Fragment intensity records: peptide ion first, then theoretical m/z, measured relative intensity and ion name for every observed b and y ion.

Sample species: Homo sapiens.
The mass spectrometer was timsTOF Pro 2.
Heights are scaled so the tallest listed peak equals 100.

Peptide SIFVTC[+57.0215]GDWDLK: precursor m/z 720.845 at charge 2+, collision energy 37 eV
348.192 84 b3
375.224 63 y3
561.303 53 y4
733.352 40 y6
893.382 38 y7
994.430 79 y8
1093.498 100 y9
1240.567 70 y10

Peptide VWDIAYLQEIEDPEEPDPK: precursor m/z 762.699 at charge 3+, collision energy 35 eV
401.182 40 b3
456.245 60 y4
585.288 30 y5
585.303 50 b5
714.330 35 y6
748.366 100 b6
811.383 23 y7
861.451 32 b7
926.410 54 y8
989.509 31 b8
1055.453 41 y9
1118.552 41 b9
1168.537 45 y10
1297.579 50 y11

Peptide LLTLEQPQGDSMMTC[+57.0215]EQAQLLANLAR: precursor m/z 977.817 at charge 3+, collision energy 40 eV
359.240 66 y3
441.307 26 b4
473.283 100 y4
544.320 91 y5
657.404 84 y6
698.408 59 b6
744.385 92 y13(2+)
770.488 55 y7
898.547 75 y8
923.520 75 b8
969.584 49 y9
1097.643 24 y10
1117.522 75 y20(2+)
1181.551 76 y21(2+)
1313.641 51 b12

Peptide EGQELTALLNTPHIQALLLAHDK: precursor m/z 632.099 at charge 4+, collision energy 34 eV
399.199 75 y3
470.236 69 y4
557.257 84 b5
583.320 60 y5
629.867 97 y11(2+)
658.304 100 b6
678.393 30 y12(2+)
696.404 78 y6
728.917 82 y13(2+)
729.341 71 b7
785.939 52 y14(2+)
809.488 56 y7
842.425 81 b8
842.481 89 y15(2+)
899.023 27 y16(2+)
1008.584 27 y9
1121.668 25 y10

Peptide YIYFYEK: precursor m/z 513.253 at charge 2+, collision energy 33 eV
276.155 50 y2
277.155 71 b2
439.219 30 y3
440.218 75 b3
586.287 100 y4
587.286 76 b4
749.350 39 y5
750.350 34 b5

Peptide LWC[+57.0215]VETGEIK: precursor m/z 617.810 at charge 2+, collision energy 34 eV
260.197 73 y2
300.171 59 b2
446.261 100 y4
460.201 70 b3
547.309 50 y5
676.351 52 y6
688.312 34 b5
775.420 69 y7
935.450 64 y8
1121.530 86 y9

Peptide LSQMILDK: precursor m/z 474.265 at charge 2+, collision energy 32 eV
262.140 79 y2
375.224 43 y3
460.222 38 b4
488.308 100 y4
573.307 48 b5
619.348 70 y5
747.407 63 y6
801.417 44 b7
834.439 98 y7

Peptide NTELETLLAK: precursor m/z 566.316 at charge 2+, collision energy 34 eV
331.234 78 y3
345.140 41 b3
545.366 100 y5
674.408 40 y6
787.492 34 y7
916.535 66 y8

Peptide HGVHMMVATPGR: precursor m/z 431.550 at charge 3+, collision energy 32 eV
195.088 54 b2
281.631 77 b5(2+)
294.156 49 b3
329.193 16 y3
430.241 21 y4
431.215 100 b4
501.278 72 y5
562.255 48 b5
600.346 32 y6
731.387 30 y7
862.427 29 y8

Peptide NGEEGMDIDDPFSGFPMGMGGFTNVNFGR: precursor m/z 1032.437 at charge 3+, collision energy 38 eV
493.252 76 y4
706.363 51 y6
742.842 41 y14(2+)
846.330 68 b8
961.357 49 b9
1010.464 54 y19(2+)
1011.501 100 y9
1068.522 85 y10
1076.384 25 b10

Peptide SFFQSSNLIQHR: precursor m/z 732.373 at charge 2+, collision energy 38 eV
235.108 82 b2
312.178 58 y2
382.176 39 b3
440.236 71 y3
553.320 40 y4
597.267 20 b5
666.405 100 y5
780.448 37 y6
867.480 31 y7
911.426 34 b8
954.512 72 y8
1082.570 35 y9
1229.639 7 y10

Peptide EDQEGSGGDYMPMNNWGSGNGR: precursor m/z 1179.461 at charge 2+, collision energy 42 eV
490.237 69 y5
547.258 100 y6
559.199 69 b5
703.253 25 b7
847.381 10 y8
961.423 10 y9
1038.365 40 b10
1169.405 52 b11
1189.517 79 y11
1483.620 26 y13
1655.669 21 y15

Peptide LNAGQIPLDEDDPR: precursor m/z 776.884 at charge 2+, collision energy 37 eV
272.172 57 y2
299.171 26 b3
484.251 54 b5
597.336 86 b6
631.268 29 y5
746.295 71 y6
956.432 100 y8
1069.516 10 y9
1254.596 27 y11
1281.596 48 b12